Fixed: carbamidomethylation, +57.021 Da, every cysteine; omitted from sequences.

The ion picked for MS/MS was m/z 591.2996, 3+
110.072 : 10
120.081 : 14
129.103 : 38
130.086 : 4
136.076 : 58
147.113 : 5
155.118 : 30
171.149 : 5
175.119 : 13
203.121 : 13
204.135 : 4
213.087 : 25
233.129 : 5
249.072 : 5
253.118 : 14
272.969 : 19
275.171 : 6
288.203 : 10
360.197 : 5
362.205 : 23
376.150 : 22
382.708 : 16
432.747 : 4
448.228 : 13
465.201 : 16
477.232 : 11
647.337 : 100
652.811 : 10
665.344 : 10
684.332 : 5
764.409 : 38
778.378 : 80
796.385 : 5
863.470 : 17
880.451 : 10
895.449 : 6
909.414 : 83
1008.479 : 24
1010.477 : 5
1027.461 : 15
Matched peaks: y1 147.113, y2 204.135, y3 275.171, y4 362.205, y5 477.232, y7 647.337, y8 778.378, y9 909.414, y10 1008.479, b6 665.344, b7 764.409, b7(2+) 382.708, b8 863.470, y1-H2O 129.103, y1-NH3 130.086, b4-H2O 448.228, imm. H 110.072
ID: HKAEAQVVMMGLDSAGK 0.99
Modified residues: none
Organism: Homo sapiens
Precursor neutral mass: 1770.877 Da

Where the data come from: The sample was taken from Homo sapiens. MS2 fragmentation method: HCD.